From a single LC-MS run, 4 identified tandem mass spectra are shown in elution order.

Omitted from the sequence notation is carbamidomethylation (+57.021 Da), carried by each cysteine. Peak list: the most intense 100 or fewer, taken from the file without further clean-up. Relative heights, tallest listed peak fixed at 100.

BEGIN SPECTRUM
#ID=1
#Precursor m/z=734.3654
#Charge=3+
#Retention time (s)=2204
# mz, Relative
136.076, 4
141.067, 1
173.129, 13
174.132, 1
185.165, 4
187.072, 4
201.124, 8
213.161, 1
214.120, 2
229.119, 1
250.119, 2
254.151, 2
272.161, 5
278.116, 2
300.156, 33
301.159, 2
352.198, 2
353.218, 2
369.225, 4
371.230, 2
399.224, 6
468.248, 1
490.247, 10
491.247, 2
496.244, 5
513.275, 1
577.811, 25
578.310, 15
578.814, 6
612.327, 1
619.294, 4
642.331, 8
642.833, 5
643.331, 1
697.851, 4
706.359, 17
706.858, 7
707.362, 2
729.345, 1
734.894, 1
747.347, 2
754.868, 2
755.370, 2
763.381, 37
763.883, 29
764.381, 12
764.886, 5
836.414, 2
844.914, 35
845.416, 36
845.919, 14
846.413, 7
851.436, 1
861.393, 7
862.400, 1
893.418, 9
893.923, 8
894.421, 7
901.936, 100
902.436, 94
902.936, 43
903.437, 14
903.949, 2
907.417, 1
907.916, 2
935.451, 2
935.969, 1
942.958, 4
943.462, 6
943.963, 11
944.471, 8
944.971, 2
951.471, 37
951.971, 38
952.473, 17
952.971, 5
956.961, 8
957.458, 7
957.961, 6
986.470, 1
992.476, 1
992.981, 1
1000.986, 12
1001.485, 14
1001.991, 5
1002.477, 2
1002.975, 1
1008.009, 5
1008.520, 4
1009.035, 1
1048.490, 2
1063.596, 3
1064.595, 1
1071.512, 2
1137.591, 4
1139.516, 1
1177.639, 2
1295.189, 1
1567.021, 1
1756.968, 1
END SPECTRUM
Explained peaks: 369.225 y3, 577.811 y10++, 642.331 y11++, 706.359 y12++, 763.381 y13++, 844.914 y14++, 901.936 y15++, 951.471 y16++, 1008.009 y17++, 187.072 b2, 300.156 b3, 399.224 b4, 352.198 y3-NH3, 1137.591 y10-NH3, 697.851 y12-NH3++, 754.868 y13-NH3++, 893.418 y15-NH3++, 942.958 y16-NH3++, 496.244 b5-NH3, 272.161 a3, 371.230 a4, 173.129 internal TV-CO, 185.165 internal IV-CO, 201.124 internal TV, 213.161 internal IV, 214.120 internal VN, 229.119 internal DI, 250.119 internal NY-CO, 278.116 internal NY, 136.076 Y immonium, 174.132 internal TV-CO M+1, 301.159 b3 M+1, 578.310 y10++ M+1, 578.814 y10++ M+2, 642.833 y11++ M+1, 643.331 y11++ M+2, 706.858 y12++ M+1, 707.362 y12++ M+2, 755.370 y13-NH3++ M+1, 763.883 y13++ M+1, 764.381 y13++ M+2, 764.886 y13++ M+3, 845.416 y14++ M+1, 845.919 y14++ M+2, 893.923 y15-NH3++ M+1, 894.421 y15-NH3++ M+2, 902.436 y15++ M+1, 902.936 y15++ M+2, 903.437 y15++ M+3, 943.462 y16-NH3++ M+1, 943.963 y16-NH3++ M+2, 944.471 y16-NH3++ M+3, 951.971 y16++ M+1, 952.473 y16++ M+2, 952.971 y16++ M+3
Leading candidate: ADIVNYNQEPMSRTVNPPR - 99%
Molecular formula: C93H149N29O31S; Calculated monoisotopic mass: 2200.0695 Da; Bonds covered: 9 of 18; Protein match: Ras-related protein Rab-28 (RAB28, P51157); Species: Homo sapiens; Neutral mass: 2200.074 Da

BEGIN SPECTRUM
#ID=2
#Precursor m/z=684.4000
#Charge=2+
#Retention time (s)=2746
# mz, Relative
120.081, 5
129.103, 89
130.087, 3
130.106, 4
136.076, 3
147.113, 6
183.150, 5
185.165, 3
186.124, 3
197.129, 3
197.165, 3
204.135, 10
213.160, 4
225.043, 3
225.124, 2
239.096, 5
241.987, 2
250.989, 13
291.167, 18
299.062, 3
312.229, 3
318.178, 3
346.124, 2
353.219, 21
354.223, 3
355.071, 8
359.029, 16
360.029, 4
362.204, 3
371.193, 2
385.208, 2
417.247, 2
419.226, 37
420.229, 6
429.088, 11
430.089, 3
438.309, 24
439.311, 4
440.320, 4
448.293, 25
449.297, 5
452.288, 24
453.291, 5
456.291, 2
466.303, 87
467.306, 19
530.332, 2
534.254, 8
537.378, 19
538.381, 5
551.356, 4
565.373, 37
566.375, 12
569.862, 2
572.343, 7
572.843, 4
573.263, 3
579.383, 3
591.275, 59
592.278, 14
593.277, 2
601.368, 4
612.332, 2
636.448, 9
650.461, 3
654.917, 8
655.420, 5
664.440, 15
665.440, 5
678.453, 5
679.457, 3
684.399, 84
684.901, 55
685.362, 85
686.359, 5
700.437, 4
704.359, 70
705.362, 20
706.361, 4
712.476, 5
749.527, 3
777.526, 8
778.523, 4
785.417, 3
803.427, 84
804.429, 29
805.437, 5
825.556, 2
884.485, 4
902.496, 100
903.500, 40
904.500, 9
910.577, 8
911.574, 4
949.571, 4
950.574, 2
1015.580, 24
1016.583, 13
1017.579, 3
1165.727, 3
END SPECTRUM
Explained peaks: 147.113 y1, 204.135 y2, 291.167 y3, 362.204 y4, 419.226 y5, 534.254 y6, 591.275 y7, 704.359 y8, 803.427 y9, 902.496 y10, 1015.580 y11, 572.343 y12++, 225.124 b2, 353.219 b3, 466.303 b4, 565.373 b5, 664.440 b6, 777.526 b7, 949.571 b9, 129.103 y1-H2O, 130.087 y1-NH3, 186.124 y2-H2O, 573.263 y7-H2O, 785.417 y9-H2O, 884.485 y10-H2O, 448.293 b4-H2O, 197.129 a2, 438.309 a4, 537.378 a5, 636.448 a6, 749.527 a7, 684.399 parent++, 185.165 internal IV-CO, 213.160 internal IV, 312.229 internal IVV, 385.208 internal VLGD, 440.320 internal KIVV, 130.106 y1-H2O M+1, 354.223 b3 M+1, 420.229 y5 M+1, 439.311 a4 M+1, 449.297 b4-H2O M+1, 467.306 b4 M+1, 538.381 a5 M+1, 566.375 b5 M+1, 572.843 y12++ M+1, 592.278 y7 M+1, 593.277 y7 M+2, 665.440 b6 M+1, 684.901 parent++ M+1, 705.362 y8 M+1, 706.361 y8 M+2, 778.523 b7 M+1, 804.429 y9 M+1, 805.437 y9 M+2, 903.500 y10 M+1, 904.500 y10 M+2, 950.574 b9 M+1, 1016.583 y11 M+1, 1017.579 y11 M+2
Leading candidate: [Gln->pyro-Glu]-QLKIVVLGDGASGK - 99%
Molecular formula: C61H106N16O19; Calculated monoisotopic mass: 1366.7820 Da; Bonds covered: 12 of 13; Protein match: Ras-related protein Rab-28 (RAB28, P51157); Species: Homo sapiens; Neutral mass: 1366.785 Da

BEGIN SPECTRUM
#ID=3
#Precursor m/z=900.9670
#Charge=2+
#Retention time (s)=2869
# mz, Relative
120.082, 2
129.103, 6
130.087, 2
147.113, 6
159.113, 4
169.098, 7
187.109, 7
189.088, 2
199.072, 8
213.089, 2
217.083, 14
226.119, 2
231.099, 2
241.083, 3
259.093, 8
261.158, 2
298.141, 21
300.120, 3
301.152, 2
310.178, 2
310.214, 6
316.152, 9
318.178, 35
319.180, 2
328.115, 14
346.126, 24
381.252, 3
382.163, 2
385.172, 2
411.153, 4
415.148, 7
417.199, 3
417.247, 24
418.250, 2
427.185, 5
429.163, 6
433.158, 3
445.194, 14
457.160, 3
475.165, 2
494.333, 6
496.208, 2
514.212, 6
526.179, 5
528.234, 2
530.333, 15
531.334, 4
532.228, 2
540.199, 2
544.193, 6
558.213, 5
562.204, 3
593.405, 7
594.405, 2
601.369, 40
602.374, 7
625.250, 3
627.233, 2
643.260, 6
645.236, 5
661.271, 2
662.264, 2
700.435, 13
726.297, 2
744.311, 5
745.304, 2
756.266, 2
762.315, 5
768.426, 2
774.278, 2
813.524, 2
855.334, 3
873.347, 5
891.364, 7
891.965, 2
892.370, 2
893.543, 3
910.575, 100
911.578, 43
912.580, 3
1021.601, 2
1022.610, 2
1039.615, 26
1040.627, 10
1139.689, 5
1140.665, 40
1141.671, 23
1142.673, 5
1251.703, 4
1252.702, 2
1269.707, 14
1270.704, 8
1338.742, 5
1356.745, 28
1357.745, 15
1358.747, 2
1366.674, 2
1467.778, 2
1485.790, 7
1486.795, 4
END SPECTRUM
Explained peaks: 147.113 y1, 261.158 y2, 318.178 y3, 417.247 y4, 530.333 y5, 601.369 y6, 700.435 y7, 813.524 y8, 910.575 y9, 1039.615 y10, 1140.665 y11, 1269.707 y12, 1356.745 y13, 1485.790 y14, 187.109 b2, 316.152 b3, 445.194 b4, 532.228 b5, 661.271 b6, 762.315 b7, 891.364 b8, 129.103 y1-H2O, 130.087 y1-NH3, 301.152 y3-NH3, 893.543 y9-NH3, 1251.703 y12-H2O, 1338.742 y13-H2O, 1467.778 y14-H2O, 169.098 b2-H2O, 298.141 b3-H2O, 427.185 b4-H2O, 514.212 b5-H2O, 643.260 b6-H2O, 744.311 b7-H2O, 873.347 b8-H2O, 1366.674 b13-H2O, 159.113 a2, 417.199 a4, 891.965 parent-H2O++, 189.088 internal SE-CO, 199.072 internal SE-H2O, 213.089 internal ET-H2O, 217.083 internal SE, 231.099 internal ET, 241.083 internal EE-H2O, 259.093 internal EE, 310.214 internal PLV, 328.115 internal SEE-H2O, 346.126 internal SEE, 381.252 internal PLVA, 433.158 internal SEES, 494.333 internal PLVAL, 593.405 internal PLVALV, 319.180 y3 M+1, 418.250 y4 M+1, 531.334 y5 M+1, 594.405 internal PLVALV M+1, 602.374 y6 M+1, 892.370 b8 M+1, 911.578 y9 M+1, 912.580 y9 M+2, 1040.627 y10 M+1, 1141.671 y11 M+1, 1142.673 y11 M+2, 1252.702 y12-H2O M+1, 1270.704 y12 M+1, 1357.745 y13 M+1, 1358.747 y13 M+2, 1486.795 y14 M+1
Leading candidate: VSEESETQ[Deamidated]PLVALVGNK - 99%
Molecular formula: C77H129N19O30; Calculated monoisotopic mass: 1799.9153 Da; Bonds covered: 15 of 16; Protein match: Ras-related protein Rab-28 (RAB28, P51157); Species: Homo sapiens; Neutral mass: 1799.919 Da

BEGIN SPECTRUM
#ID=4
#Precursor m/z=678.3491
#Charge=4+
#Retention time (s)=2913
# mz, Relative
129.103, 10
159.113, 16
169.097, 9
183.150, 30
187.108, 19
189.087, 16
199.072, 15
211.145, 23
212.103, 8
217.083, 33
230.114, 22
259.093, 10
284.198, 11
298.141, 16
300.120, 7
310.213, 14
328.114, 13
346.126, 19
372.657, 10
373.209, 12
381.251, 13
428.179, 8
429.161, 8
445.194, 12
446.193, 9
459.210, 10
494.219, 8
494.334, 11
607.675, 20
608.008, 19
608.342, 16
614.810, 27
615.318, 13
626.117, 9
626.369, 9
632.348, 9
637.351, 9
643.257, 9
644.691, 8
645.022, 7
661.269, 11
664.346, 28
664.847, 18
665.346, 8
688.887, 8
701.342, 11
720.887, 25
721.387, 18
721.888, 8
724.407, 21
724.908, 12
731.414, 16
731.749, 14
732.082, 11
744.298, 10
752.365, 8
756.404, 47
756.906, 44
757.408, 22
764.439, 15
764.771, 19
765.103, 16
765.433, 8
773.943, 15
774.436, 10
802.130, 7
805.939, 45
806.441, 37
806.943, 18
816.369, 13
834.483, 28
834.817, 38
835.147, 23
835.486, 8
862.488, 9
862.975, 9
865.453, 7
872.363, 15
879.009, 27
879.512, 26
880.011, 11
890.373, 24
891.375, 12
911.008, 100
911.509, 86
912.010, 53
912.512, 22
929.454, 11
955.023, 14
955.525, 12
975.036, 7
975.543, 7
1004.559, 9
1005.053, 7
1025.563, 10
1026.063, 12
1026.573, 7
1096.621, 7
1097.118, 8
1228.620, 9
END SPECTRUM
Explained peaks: 459.210 y3, 230.114 y3++, 701.342 y5, 816.369 y6, 929.454 y7, 1228.620 y10, 614.810 y10++, 664.346 y11++, 720.887 y12++, 756.404 y13++, 805.939 y14++, 862.488 y15++, 911.008 y16++, 607.675 y16+++, 975.036 y17++, 1025.563 y18++, 187.108 b2, 445.194 b4, 661.269 b6, 890.373 b8, 865.453 y7-CH4SO, 632.348 y11-CH4SO++, 688.887 y12-CH4SO++, 724.407 y13-CH4SO++, 773.943 y14-CH4SO++, 879.009 y16-CH4SO++, 169.097 b2-H2O, 298.141 b3-H2O, 643.257 b6-H2O, 872.363 b8-H2O, 159.113 a2, 183.150 internal PL-CO, 189.087 internal SE-CO, 199.072 internal SE-H2O, 211.145 internal PL, 217.083 internal SE, 259.093 internal EE, 284.198 internal LVA, 310.213 internal PLV, 328.114 internal SEE-H2O, 346.126 internal SEE, 381.251 internal PLVA, 494.334 internal PLVAL, 608.008 y16+++ M+1, 608.342 y16+++ M+2, 615.318 y10++ M+1, 664.847 y11++ M+1, 665.346 y11++ M+2, 721.387 y12++ M+1, 721.888 y12++ M+2, 724.908 y13-CH4SO++ M+1, 756.906 y13++ M+1, 757.408 y13++ M+2, 806.441 y14++ M+1, 806.943 y14++ M+2, 879.512 y16-CH4SO++ M+1, 880.011 y16-CH4SO++ M+2, 891.375 b8 M+1, 911.509 y16++ M+1, 912.010 y16++ M+2, 912.512 y16++ M+3, 975.543 y17++ M+1, 1026.063 y18++ M+1, 1026.573 y18++ M+2
Leading candidate: VSEESETQPLVALVGNKIDLEHM[Oxidation]R - 99%
Molecular formula: C115H192N32O41S; Calculated monoisotopic mass: 2709.3643 Da; Bonds covered: 15 of 23; Protein match: Ras-related protein Rab-28 (RAB28, P51157); Species: Homo sapiens; Neutral mass: 2709.367 Da

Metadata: Sample origin: Homo sapiens. The protease here was trypsin. Precursors were fragmented using HCD.